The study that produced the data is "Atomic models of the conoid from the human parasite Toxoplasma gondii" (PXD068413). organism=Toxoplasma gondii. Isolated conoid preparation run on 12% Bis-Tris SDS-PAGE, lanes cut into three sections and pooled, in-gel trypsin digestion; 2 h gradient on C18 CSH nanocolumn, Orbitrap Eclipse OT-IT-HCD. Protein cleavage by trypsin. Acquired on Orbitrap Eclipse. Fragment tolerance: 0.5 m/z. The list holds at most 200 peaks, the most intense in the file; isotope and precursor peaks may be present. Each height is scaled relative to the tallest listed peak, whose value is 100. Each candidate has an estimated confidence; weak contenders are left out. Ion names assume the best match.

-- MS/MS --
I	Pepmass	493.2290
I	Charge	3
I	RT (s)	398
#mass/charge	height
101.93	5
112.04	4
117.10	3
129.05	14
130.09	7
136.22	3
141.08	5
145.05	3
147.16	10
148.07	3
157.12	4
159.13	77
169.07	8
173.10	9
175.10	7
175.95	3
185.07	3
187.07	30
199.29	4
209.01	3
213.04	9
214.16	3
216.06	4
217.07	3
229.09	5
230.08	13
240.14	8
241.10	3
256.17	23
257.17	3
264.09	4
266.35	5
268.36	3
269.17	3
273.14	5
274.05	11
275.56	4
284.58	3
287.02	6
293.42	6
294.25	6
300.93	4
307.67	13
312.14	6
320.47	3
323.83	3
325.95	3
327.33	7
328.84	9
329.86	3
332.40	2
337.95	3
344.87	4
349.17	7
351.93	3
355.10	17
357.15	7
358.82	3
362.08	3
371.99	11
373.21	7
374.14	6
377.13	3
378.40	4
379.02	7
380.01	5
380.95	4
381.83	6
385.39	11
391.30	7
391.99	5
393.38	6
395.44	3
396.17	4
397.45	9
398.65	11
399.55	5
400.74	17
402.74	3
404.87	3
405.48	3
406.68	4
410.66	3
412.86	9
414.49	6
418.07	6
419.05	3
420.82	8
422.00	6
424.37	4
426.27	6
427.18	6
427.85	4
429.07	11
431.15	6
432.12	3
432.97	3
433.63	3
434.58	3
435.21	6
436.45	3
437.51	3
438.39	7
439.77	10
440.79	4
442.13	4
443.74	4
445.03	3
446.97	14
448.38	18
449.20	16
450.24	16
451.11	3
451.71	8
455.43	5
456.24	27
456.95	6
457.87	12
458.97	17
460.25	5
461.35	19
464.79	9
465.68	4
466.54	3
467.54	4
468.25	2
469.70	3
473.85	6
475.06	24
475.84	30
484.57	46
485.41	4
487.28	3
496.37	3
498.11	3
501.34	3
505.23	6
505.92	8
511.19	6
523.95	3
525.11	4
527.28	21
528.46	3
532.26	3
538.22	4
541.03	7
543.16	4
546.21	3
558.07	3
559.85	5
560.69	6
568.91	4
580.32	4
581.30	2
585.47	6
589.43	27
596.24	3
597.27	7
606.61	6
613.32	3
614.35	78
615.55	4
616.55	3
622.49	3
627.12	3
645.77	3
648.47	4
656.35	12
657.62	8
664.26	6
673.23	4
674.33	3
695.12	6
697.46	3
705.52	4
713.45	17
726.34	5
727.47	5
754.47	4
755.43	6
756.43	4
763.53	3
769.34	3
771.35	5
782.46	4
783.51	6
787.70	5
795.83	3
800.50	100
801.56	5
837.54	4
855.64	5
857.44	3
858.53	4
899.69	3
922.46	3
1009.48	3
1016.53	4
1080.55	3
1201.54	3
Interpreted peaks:
175.10,y1 +R
450.24,y3 +M[+15.9949]K
922.46,y8
1009.48,y9 +S
1080.55,y10 +A
589.43,y11^2 +P
173.10,b2 +DG
230.08,b3 +G
613.32,b8
771.35,b10 +AS
451.11,y3 13C
Candidate: DGGAPASGASQEM[+15.9949]KR
Certainty: 0.90
PTMs: oxidation on M13
Elemental formula: C57H96N20O24S
Precursor error: +1.7 ppm
Matched intensity: 6%
From protein: G protein gamma domain-containing protein (TGME49_252880, S8FDT0)
Residues: 2370-2384
Protein's organism: Toxoplasma gondii
Neutral mass: 1476.665 Da